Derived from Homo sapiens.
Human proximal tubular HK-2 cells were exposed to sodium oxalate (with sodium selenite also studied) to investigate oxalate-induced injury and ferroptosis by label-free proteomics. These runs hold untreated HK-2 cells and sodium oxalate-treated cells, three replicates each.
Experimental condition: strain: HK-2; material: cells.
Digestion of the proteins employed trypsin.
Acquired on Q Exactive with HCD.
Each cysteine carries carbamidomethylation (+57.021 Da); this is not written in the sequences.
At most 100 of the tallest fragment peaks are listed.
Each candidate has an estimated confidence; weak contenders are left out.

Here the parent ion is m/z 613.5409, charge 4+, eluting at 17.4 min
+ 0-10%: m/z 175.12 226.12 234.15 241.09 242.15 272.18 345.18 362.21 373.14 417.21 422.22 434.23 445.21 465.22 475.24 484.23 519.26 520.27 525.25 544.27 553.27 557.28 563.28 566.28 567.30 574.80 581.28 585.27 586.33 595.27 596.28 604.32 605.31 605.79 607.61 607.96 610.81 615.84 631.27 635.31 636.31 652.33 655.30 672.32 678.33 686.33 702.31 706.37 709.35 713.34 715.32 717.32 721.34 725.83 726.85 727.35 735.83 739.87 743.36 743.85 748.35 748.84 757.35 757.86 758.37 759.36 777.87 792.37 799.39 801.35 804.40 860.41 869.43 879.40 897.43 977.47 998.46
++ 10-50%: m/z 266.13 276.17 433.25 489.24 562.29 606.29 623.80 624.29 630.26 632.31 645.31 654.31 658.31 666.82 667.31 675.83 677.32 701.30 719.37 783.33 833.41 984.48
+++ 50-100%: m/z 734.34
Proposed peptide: GREDGDAPVTKDETTCISQDTR
Confidence: very likely
Other contenders: none
PTMs: only the fixed ones
Chemical formula: C96H159N31O42S
Calculated mass: 2450.0980 Da
Intensity explained: 15%
Cleavages seen: 10 of 21
Protein match: DIS3-like exonuclease 2 (DIS3L2, Q8IYB7)
Position in protein: 201-222
Order taken from the database: G1-D6, P8-V9, K11-T15, Q19-D20
Ion assignments: 606.29 = y5; 701.30 = b7; 677.32 = b13-NH3²⁺; 276.17 = y2; 630.26 = b6; 719.37 = y6; 727.35 = y12²⁺; 175.12 = y1; 519.26 = y4; 777.87 = y13²⁺; 998.46 = b10; 607.96 = y16³⁺; 879.40 = y7